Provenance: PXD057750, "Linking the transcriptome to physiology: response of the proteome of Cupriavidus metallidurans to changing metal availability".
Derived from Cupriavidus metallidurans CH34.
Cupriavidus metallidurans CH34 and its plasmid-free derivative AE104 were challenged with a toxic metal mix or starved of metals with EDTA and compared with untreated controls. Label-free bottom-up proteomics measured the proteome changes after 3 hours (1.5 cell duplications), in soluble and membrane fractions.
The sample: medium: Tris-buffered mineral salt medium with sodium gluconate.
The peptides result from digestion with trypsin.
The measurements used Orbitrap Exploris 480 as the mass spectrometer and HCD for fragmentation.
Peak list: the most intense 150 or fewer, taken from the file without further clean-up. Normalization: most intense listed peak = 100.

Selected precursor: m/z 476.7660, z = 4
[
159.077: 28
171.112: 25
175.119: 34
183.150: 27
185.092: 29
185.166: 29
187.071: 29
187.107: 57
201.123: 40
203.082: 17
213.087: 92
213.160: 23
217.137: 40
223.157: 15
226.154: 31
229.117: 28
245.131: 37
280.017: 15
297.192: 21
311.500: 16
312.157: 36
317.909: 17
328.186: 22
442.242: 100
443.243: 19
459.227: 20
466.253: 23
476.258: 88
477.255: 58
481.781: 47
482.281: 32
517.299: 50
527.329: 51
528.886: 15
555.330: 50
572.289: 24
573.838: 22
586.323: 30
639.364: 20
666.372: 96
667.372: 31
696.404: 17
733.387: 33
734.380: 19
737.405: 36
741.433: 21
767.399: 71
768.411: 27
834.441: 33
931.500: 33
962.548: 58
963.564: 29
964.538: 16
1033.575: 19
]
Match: ADLDVIMIAPKAPGHTVR
How sure: 90%
Modifications: none | Molecular formula: C84H142N24O24S | Matched intensity: 30% | Neutral mass: 1903.035 Da
Peak identities:
| m/z | ion |
|---|---|
| 666.37 | y6+ |
| 962.55 | y9+ |
| 517.30 | y10++ |
| 481.78 | y9++ |
| 737.41 | y7+ |
| 175.12 | y1+ |
| 482.28 | y9++ isotope |
| 667.37 | y6+ isotope |
| 187.07 | b2+ |
| 159.08 | a2+ |
| 573.84 | y11++ |
| 328.19 | int. LDV |
| 297.19 | int. APK |
| 459.23 | int. DVIM |
| 639.36 | y12++ |
| 1033.58 | y10+ |